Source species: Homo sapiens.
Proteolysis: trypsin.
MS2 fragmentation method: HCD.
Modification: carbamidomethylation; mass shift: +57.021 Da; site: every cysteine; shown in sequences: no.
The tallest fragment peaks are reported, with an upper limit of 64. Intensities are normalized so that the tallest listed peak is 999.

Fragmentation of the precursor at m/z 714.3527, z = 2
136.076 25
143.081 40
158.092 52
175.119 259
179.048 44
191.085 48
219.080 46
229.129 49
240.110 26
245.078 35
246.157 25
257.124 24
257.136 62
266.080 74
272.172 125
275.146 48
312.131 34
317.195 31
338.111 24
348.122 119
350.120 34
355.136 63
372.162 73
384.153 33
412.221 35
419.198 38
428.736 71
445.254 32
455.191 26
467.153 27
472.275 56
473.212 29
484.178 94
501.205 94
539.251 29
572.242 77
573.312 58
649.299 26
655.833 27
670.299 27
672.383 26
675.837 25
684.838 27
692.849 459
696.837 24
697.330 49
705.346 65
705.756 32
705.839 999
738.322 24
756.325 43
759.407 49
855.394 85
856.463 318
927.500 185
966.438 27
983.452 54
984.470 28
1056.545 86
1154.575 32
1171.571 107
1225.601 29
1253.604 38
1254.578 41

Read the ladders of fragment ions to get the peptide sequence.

The precursor ion at m/z 714.3527 carries charge 2+, so its neutral mass is 1426.691 Da.

y series, read from the C-terminus, starting from water plus a proton (19.018):
y1 175.119: +156.101 = R
y2 246.157: +71.038 = A
y3 317.195: +71.038 = A
y4 445.254: +128.059 = Q
y5 573.312: +128.058 = Q
y6 672.383: +99.071 = V
y7 759.407: +87.024 = S
y8 856.463: +97.056 = P
y9 927.500: +71.037 = A
y10 1056.545: +129.045 = E
y11 1171.571: +115.026 = D
Whole peptide (MH+) minus the last y ion: 256.13 = a gap consistent with Q + Q

b ions in order from the N-terminus, measured from a proton (1.007):
b2 257.136: +256.129 = a gap consistent with Q + Q
b3 372.162: +115.026 = D
b4 501.205: +129.043 = E
b5 572.242: +71.037 = A
b7 756.325: +184.083 = tentatively P + S, order unknown
b8 855.394: +99.069 = V
b9 983.452: +128.058 = Q
b(n) 1253.604: +270.152 = tentatively N + R, order unknown
How far from the last b ion to MH+ minus water? 156.08 = R

So far the sequence reads <256.129>DEAPSVQQAAR, with masses in place of the unread parts.

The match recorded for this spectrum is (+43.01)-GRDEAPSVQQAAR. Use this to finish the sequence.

256.129 Da is (+43.01)-GR, whose residues add up to 256.128.
Total: 1426.691 Da calculated, 1426.691 Da from the precursor.

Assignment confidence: very high, 99%
Matched peaks:
m/z 143.081: int AA
m/z 158.092: y1-NH3
m/z 175.119: y1
m/z 229.129: y2-NH3
m/z 240.110: b2-NH3
m/z 245.078: int DE
m/z 246.157: y2
m/z 257.124: int QQ
m/z 257.136: b2
m/z 317.195: y3
m/z 355.136: b3-NH3
m/z 372.162: b3
m/z 412.221: int PSVQ
m/z 419.198: b8-H2O^2+
m/z 428.736: y8^2+
m/z 445.254: y4
m/z 473.212: a4
m/z 484.178: b4-NH3
m/z 501.205: b4
m/z 572.242: b5
m/z 573.312: y5
m/z 655.833: y12-NH3^2+
m/z 672.383: y6
m/z 705.346: p-H2O^2+
m/z 705.839: p-NH3^2+
m/z 738.322: b7-H2O
m/z 756.325: b7
m/z 759.407: y7
m/z 855.394: b8
m/z 856.463: y8
m/z 927.500: y9
m/z 966.438: b9-NH3
m/z 983.452: b9
m/z 1056.545: y10
m/z 1171.571: y11
m/z 1253.604: b12